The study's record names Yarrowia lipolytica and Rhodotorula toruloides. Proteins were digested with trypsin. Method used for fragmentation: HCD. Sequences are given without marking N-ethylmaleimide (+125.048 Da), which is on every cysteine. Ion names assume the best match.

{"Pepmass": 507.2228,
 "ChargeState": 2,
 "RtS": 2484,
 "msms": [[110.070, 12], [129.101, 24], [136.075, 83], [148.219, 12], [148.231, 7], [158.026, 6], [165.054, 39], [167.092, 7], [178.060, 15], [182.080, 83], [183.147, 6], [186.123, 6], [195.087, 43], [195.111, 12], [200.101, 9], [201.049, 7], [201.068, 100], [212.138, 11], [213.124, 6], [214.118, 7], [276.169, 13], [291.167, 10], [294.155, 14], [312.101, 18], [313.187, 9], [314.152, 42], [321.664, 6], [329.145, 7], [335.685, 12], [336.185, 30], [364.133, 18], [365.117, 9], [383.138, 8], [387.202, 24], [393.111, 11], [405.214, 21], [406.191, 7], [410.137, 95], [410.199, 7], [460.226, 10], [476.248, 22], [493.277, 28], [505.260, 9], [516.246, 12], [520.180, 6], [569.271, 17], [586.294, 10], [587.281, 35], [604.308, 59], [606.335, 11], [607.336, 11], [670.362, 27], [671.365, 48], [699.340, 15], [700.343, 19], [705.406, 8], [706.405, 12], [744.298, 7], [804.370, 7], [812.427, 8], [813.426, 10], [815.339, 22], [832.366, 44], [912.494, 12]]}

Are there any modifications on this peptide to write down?
No modifications to list.

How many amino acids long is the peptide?
The peptide is 7 residues long.

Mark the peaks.
182.080 (y1), 410.137 (y2), 276.169 (b2), 405.214 (b3), 476.248 (b4), 604.308 (b5), 832.366 (b6), 387.202 (b3-H2O), 586.294 (b5-H2O), 587.281 (b5-NH3), 815.339 (b6-NH3), 804.370 (a6), 329.145 (internal-EAQ), 136.075 (immonium Y)

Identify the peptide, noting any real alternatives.
1. KFEAQCY 0.98

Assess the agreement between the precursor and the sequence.
The error is -1.4 ppm, given a calculated m/z of 507.2235.

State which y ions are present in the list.
y1 and y2.